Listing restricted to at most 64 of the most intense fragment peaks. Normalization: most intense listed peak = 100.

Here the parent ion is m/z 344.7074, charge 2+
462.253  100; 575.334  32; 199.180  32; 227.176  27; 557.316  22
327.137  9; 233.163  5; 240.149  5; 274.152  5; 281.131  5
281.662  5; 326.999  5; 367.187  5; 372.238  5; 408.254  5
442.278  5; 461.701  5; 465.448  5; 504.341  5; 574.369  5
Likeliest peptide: IIGMAAI
Estimated probability: 0.45
Competing matches: LLGMAAL (confidence 0.45)
The I/L forms fit the peaks equally well.
Fragment assignments under the best match: {"199.180": "a2", "227.176": "b2", "462.253": "y5", "557.316": "b6", "575.334": "y6"}

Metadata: The protease used was trypsin.